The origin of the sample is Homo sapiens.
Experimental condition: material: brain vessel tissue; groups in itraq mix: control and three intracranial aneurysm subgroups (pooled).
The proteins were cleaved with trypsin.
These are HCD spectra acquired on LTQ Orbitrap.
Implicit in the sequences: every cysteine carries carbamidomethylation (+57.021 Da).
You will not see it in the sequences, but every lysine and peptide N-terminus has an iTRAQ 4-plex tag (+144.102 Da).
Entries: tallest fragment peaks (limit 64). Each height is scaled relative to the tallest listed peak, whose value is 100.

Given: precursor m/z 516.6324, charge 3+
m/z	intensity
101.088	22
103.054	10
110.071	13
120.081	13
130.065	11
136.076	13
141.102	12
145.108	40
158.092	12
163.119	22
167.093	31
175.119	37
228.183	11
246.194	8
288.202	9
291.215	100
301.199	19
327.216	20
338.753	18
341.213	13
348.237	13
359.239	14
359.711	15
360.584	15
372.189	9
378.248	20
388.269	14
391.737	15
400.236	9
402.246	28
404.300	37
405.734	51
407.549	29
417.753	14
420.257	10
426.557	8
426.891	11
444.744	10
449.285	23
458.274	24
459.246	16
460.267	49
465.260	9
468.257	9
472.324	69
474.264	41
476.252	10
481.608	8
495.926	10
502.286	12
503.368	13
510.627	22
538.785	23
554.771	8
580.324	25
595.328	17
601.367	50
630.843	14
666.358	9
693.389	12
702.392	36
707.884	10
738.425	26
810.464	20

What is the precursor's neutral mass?
1546.875 Da, calculated as (m/z − 1.00728) × 3.

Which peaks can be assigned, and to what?
110.07,immonium H
136.08,immonium Y
145.11,whole tag
158.09,y1-NH3
175.12,y1
288.20,y2
341.21,b3^2
359.24,y3
405.73,b4^2
465.26,b5-H2O^2
472.32,y4
474.26,b5^2
510.63,parent-H2O^3
538.79,b6^2
595.33,b7^2
601.37,y5
630.84,b8^2
738.43,y6
810.46,b4

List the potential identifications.
TKYEHELALR
ID confidence: 0.99

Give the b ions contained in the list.
b3, b4, b5, b6, b7 and b8.

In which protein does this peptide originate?
Keratin, type I cytoskeletal 16 (KRT16, P08779), residues 204 to 213.